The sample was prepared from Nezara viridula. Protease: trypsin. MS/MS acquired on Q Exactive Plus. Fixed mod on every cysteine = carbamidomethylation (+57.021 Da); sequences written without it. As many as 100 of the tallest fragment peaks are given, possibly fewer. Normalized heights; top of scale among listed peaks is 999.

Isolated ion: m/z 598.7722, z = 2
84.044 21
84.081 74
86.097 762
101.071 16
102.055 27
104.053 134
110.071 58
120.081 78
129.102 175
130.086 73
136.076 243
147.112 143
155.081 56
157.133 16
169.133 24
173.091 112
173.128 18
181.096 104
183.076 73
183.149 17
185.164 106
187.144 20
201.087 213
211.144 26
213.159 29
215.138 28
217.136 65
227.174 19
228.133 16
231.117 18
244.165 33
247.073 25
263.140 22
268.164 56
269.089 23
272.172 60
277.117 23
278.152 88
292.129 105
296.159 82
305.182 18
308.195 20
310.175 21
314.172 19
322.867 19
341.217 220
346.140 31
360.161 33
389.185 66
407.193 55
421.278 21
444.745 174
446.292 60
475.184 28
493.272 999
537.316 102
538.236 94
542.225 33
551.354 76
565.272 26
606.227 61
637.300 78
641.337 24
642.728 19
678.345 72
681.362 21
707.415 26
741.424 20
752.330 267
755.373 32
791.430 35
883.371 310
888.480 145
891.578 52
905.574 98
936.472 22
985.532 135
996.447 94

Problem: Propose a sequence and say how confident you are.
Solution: EAIMDVMEMK
Confidence: 99%

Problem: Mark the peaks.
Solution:
* 84.04 = immonium E-H2O
* 84.08 = immonium K-NH3
* 86.10 = immonium L/I
* 102.06 = a1
* 104.05 = immonium M
* 129.10 = y1-H2O
* 130.09 = y1-NH3
* 147.11 = y1
* 173.09 = a2
* 183.08 = b2-H2O
* 201.09 = b2
* 278.15 = y2
* 296.16 = b3-H2O
* 314.17 = b3
* 346.14 = int. MDV
* 389.19 = y3-H2O
* 407.19 = y3
* 475.18 = int. DVME
* 538.24 = y4
* 542.23 = b5-H2O
* 637.30 = y5
* 752.33 = y6
* 883.37 = y7
* 996.45 = y8
Probably co-isolated: IVPPILMETGK, charge 2, m/z 599.35; its peaks: b2 213.16, y3 305.18, y6 678.35, y7 791.43, y8 888.48, y9 985.53